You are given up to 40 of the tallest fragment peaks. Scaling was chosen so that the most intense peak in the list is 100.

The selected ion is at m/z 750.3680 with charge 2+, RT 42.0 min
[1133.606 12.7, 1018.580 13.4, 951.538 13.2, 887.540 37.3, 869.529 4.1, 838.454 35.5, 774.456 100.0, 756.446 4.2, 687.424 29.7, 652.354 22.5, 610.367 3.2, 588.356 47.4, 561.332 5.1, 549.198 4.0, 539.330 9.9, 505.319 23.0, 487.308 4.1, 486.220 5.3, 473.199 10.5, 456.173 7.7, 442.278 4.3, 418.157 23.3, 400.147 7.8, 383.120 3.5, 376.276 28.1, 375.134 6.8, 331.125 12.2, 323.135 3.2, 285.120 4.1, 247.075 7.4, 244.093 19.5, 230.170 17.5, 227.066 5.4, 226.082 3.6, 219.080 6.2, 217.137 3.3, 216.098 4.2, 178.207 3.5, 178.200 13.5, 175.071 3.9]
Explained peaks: y1 +K(+229.16) 376.276, y2 +E 505.319, y3 +M(+15.99) 652.354, y5 +SV 838.454, y6 +L 951.538, b2 +SS 175.071, b4 +QD 418.157, b5 +M 549.198, y2-H2O 487.308, y3-CH4SO 588.356, y4-CH4SO 687.424, y5-CH4SO 774.456, y6-CH4SO 887.540, y7-CH4SO 1018.580, y8-CH4SO 1133.606, b3-H2O 285.120, b4-H2O 400.147, internal SQD 331.125, internal QDM 375.134, tag ion 230.170
Sequence: SSQDMLSVM(+15.99)EK(+229.16) (confidence 99%)
Molecular formula: C58[13C]4H107N14[15N]O23S2 | Precursor mass error: +0.3 ppm | Share of listed intensity explained: 78% | Species: Mus musculus | Neutral mass: 1498.721 Da | Order taken from the database: Q3-D4, S7-V8

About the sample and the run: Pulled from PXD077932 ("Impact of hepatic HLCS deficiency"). The biological material was derived from Mus musculus. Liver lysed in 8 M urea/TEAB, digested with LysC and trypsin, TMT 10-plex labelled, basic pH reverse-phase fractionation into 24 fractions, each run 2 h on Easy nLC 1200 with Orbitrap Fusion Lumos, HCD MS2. Sample details: run type: fraction series; material: liver; genotype: Hlcs floxed; time: 24 h fasted; tmt mix: eGFP-injected control and iCre-injected Hlcs liver knockout; fraction: 9. Proteolysis: trypsin. Run on Orbitrap Fusion Lumos, fragmented with HCD.